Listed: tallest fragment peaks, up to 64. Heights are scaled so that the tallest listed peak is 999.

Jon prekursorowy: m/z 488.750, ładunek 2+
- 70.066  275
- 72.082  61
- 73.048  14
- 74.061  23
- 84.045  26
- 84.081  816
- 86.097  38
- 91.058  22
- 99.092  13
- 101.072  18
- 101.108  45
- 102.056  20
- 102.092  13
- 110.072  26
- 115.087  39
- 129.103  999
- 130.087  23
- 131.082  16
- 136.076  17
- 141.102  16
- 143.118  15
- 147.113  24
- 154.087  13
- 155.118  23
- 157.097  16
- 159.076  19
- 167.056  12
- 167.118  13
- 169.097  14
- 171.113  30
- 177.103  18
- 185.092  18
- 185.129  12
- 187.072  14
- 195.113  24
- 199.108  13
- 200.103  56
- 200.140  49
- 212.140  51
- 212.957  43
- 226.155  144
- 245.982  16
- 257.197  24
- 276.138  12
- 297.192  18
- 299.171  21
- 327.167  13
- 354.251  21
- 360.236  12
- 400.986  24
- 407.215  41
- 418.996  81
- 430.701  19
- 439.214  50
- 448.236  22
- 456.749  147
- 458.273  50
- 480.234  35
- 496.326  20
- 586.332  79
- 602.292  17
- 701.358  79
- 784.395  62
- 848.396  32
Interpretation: KM[Oxidation]DGAPSRV, probability 99%
Formula: C39H69N13O14S
Calculated monoisotopic mass: 975.4808 Da
Intensity explained: 44%
Backbone bonds with an ion: 4 of 8
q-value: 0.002
Protein match: Polypyrimidine tract-binding protein 2 (PTBP2, Q9UKA9)
Protein positions: 52-60
Peak labels: {"y4": 458.273, "y6": 586.332, "y7": 701.358, "y8": 848.396, "b2": 276.138, "y8-CH4SO": 784.395, "b2-CH4SO": 212.140, "b3-CH4SO": 327.167, "a1": 101.108, "prec-CH4SO^2+": 456.749, "prec-NH3^2+": 480.234, "immonium P": 70.066, "immonium V": 72.082, "immonium K-NH3": 84.081}

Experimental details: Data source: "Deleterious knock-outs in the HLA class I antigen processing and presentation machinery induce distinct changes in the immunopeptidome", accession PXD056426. organism=Homo sapiens. Experimental condition: strain: HAP1; material: cultured cells; extract: HLA class I immunopeptides (W6/32 immunoprecipitation). No protease digestion was performed before the peptides were measured. Instrument and fragmentation method: Q Exactive HF, HCD.